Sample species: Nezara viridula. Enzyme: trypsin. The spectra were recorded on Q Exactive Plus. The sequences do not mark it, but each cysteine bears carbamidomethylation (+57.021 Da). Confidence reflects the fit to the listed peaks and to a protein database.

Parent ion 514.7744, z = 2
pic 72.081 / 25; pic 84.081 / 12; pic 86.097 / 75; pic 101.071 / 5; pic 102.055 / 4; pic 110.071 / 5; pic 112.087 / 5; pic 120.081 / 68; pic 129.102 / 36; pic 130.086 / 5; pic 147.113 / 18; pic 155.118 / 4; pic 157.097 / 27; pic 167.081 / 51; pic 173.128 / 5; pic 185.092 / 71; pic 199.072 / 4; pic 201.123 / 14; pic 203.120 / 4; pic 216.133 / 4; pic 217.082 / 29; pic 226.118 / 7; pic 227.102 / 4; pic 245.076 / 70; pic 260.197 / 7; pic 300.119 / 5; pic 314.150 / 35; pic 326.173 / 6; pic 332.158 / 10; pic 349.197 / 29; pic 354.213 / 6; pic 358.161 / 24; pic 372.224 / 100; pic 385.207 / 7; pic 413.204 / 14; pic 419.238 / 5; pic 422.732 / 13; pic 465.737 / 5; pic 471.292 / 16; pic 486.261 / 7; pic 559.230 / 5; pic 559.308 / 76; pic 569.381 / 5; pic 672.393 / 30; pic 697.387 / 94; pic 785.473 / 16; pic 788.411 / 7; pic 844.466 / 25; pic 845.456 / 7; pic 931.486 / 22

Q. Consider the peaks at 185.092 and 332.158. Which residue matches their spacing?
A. The separation is 147.066, consistent with phenylalanine (F) at residue mass 147.068.

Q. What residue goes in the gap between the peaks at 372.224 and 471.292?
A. Measured gap 99.068 versus residue mass 99.068: a match to valine (V).

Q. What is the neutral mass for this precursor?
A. 1027.534 Da; that is (m/z − 1.00728) times 2.

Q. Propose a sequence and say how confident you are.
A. PSFPEVPGAK - 99%

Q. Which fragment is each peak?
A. V immonium (72.08), K-NH3 immonium (84.08), E immonium (102.06), F immonium (120.08), y1-H2O+ (129.10), y1-NH3+ (130.09), y1+ (147.11), a2+ (157.10), b2-H2O+ (167.08), b2+ (185.09), y2-NH3+ (201.12), int. PGA (226.12), int. PE (227.10), b3-H2O+ (314.15), int. PEV (326.17), b3+ (332.16), y7++ (349.20), y4-H2O+ (354.21), y4+ (372.22), y8++ (422.73), y5+ (471.29), y7+ (697.39), y9+ (931.49)

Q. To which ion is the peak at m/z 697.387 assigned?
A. Assignment for m/z 697.387: y7+, i.e. the last 7 residues (PEVPGAK), charge 1+.